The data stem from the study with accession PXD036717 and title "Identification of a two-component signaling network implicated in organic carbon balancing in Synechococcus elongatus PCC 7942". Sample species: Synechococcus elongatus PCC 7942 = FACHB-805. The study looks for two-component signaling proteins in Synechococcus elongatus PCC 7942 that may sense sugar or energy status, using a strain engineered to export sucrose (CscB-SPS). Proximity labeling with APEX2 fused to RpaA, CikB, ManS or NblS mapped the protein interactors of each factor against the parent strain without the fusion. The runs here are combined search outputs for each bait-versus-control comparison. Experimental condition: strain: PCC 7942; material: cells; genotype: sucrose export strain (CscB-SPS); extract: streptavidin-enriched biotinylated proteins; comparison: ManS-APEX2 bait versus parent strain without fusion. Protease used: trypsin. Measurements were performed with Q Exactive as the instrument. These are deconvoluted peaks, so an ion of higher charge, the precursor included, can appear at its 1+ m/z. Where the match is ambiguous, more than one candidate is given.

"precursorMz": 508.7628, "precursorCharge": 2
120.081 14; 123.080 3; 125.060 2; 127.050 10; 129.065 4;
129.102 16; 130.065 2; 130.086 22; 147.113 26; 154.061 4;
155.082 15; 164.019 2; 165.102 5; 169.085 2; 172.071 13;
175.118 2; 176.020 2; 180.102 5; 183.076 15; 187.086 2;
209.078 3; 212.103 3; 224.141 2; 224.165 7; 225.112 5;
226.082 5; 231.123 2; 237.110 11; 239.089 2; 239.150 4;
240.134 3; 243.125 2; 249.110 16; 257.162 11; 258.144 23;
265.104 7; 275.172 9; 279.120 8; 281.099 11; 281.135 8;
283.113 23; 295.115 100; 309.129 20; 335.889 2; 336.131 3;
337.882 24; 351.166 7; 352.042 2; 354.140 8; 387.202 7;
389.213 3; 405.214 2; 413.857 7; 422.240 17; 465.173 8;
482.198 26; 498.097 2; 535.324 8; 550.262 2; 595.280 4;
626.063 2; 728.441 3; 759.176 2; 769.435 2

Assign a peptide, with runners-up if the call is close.
(pyro)-QAGNQLFQK
Match confidence: 0.99
Next best: none

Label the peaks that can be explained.
120.081 = imm(F); 129.102 = y(1)-H2O; 130.086 = y(1)-NH3; 147.113 = y(1); 155.082 = a(2); 183.076 = b(2); 212.103 = a(3); 257.162 = y(2)-H2O; 258.144 = y(2)-NH3; 275.172 = y(2); 336.131 = b(4)-H2O; 354.140 = b(4); 389.213 = y(6)(2+); 405.214 = y(3)-NH3; 422.240 = y(3); 465.173 = b(5)-NH3; 482.198 = b(5); 535.324 = y(4); 595.280 = b(6)

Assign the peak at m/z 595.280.
Assignment for m/z 595.280: b(6), i.e. the first 6 residues (QAGNQL), charge 1+.

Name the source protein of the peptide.
Allophycocyanin alpha chain (apcA, P06112, Synechococcus sp.), residues 53 to 61.

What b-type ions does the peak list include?
b2, b4, b5 and b6.